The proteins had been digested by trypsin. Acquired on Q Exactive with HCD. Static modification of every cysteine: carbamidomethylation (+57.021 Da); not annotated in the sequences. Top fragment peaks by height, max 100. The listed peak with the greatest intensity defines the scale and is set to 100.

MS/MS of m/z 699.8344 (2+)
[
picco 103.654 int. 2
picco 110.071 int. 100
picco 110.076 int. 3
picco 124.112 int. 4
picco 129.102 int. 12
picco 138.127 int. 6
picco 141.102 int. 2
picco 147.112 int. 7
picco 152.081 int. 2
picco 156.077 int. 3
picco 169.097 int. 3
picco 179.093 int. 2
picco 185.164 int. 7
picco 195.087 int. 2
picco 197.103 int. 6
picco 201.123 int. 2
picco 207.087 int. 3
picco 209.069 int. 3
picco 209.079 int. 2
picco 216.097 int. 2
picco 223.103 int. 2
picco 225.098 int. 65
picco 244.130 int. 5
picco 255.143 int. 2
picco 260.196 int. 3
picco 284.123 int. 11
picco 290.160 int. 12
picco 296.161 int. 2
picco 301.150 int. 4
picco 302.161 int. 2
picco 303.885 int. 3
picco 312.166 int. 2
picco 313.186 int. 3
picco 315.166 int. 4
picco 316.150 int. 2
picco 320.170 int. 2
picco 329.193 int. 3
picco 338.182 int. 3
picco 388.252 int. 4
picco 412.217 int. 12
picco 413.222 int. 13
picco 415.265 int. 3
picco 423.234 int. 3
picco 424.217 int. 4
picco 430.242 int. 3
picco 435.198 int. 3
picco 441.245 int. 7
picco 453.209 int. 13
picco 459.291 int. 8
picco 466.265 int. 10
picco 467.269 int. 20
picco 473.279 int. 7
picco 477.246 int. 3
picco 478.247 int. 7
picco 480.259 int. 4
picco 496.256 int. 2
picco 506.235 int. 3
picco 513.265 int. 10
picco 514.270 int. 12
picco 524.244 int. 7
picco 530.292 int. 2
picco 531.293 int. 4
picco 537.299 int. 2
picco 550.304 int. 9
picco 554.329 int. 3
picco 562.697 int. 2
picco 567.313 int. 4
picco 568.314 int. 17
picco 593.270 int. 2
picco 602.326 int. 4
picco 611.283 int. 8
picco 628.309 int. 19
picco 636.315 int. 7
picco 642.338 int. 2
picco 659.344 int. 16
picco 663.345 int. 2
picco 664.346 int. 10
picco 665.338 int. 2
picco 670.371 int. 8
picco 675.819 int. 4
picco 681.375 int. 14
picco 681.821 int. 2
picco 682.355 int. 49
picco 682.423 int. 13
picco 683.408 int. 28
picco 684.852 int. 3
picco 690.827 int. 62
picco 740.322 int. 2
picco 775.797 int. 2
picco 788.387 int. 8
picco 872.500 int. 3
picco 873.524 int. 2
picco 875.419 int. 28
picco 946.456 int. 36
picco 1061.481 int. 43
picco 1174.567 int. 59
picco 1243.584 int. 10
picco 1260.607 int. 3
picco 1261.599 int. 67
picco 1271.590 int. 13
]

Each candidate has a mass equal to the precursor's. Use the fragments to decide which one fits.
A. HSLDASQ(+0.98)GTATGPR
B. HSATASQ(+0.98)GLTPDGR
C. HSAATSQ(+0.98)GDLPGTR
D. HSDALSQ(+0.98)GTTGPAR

Answer: A
Matched b and y ion counts: 16 for A, 3 for B, 4 for C and 10 for D.

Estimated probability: 0.99
Annotation: {"110.071": "imm H", "197.103": "a2", "201.123": "SL internal", "207.087": "b2-H2O", "225.098": "b2", "255.143": "y2-NH3", "312.166": "y3-NH3", "316.150": "SLD internal", "320.170": "b3-H2O", "329.193": "y3", "338.182": "b3", "430.242": "y4", "435.198": "b4-H2O", "453.209": "b4", "506.235": "b5-H2O", "524.244": "b5", "593.270": "b6-H2O", "602.326": "y6", "611.283": "b6", "659.344": "y7", "690.827": "precursor-H2O²⁺", "740.322": "b7", "788.387": "y8", "875.419": "y9", "946.456": "y10", "1061.481": "y11", "1174.567": "y12", "1243.584": "y13-H2O", "1261.599": "y13"}